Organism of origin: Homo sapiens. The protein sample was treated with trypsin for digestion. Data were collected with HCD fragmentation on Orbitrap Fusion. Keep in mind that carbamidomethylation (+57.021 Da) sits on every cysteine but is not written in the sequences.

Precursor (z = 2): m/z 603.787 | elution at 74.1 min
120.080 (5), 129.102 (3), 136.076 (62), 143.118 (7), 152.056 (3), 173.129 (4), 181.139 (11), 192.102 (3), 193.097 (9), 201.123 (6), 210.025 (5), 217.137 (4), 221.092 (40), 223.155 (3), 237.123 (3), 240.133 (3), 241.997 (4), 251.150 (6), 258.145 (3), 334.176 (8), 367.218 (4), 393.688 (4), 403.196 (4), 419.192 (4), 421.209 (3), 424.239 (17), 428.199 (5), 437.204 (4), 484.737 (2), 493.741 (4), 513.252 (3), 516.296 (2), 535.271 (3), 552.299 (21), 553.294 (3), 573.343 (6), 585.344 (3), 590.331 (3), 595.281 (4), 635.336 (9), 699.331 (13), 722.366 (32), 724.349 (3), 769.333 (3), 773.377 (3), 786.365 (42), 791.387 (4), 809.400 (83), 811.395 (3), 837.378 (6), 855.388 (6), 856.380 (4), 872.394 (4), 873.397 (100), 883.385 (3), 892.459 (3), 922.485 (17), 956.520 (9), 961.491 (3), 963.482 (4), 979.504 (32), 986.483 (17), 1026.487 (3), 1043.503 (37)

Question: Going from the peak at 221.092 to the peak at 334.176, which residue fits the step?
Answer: Gap of 113.084 observed, consistent with residue mass 113.084 for leucine or isoleucine (L/I).

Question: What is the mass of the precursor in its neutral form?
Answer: 1205.559 Da, the result of (m/z minus 1.00728) times 2.

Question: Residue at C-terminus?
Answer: That is arginine (R).

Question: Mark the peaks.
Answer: y1 181.139 | y2 367.218 | y3 424.239 | y4 552.299 | y5 699.331 | y6 786.365 | y6++ 393.688 | y7 873.397 | y7++ 437.204 | y8 986.483 | y8++ 493.741 | y9 1043.503 | b2 221.092 | b3 334.176 | b4 421.209 | y4-NH3 535.271 | y5-CH4SO 635.336 | y6-CH4SO 722.366 | y6-NH3 769.333 | y7-CH4SO 809.400 | y7-H2O 855.388 | y7-H2O++ 428.199 | y8-CH4SO 922.485 | y8-H2O++ 484.737 | y9-CH4SO 979.504 | y9-H2O++ 513.252 | b4-H2O 403.196 | a2 193.097 | internal-LS-CO 173.129 | internal-LS 201.123 | internal-GLS-H2O 240.133 | internal-GLS 258.145 | Y immonium 136.076

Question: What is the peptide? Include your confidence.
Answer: YGLSSM[Oxidation]QGWR[Label:13C(6)]
Reliability: 0.99

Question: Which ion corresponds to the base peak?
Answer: You are looking at y7 at m/z 873.397, which corresponds to the last 7 residues (SSMQGWR), charge 1+.